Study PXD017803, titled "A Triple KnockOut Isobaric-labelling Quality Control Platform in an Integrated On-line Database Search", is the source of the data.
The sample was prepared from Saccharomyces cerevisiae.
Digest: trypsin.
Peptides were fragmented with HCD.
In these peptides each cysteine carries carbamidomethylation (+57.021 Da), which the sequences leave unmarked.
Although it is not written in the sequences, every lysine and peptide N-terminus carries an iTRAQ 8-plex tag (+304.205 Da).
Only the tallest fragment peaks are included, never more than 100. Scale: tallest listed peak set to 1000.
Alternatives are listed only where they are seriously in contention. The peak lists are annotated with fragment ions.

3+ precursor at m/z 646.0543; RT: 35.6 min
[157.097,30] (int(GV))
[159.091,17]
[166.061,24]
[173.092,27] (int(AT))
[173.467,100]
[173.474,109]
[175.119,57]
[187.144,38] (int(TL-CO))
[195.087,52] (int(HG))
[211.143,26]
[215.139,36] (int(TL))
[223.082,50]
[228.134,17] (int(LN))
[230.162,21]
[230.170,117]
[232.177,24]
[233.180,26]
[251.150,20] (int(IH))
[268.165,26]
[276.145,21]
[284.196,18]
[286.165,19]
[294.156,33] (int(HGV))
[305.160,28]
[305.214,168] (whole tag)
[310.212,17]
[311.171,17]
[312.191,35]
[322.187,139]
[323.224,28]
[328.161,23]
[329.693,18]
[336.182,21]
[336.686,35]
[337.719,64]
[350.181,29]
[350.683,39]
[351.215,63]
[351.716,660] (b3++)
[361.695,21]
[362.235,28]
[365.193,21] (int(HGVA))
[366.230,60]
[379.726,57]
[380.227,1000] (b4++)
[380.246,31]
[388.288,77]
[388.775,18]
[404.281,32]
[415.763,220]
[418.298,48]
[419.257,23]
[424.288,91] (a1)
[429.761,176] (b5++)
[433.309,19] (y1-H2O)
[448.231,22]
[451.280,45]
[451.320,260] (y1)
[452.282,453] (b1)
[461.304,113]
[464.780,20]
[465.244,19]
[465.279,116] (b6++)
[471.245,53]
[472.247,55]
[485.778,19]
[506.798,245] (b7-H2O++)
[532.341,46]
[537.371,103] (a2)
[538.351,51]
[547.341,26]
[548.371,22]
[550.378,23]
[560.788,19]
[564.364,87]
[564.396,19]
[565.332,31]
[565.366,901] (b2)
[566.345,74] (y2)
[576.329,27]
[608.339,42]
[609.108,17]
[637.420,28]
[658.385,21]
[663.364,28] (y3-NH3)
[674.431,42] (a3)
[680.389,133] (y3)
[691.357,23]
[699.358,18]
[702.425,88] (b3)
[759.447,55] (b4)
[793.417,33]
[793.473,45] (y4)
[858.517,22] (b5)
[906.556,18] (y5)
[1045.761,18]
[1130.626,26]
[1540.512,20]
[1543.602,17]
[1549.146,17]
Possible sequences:
1. FIHGVATLLNDK (prob. 99%)
Formula: C75[13C]14H146N22[15N]2O23
Calculated monoisotopic mass: 1935.1403 Da
Mass error: +0.4 ppm
Intensity explained: 64%
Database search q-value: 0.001
Measured neutral mass: 1935.141 Da
Residues whose order the peaks leave open: none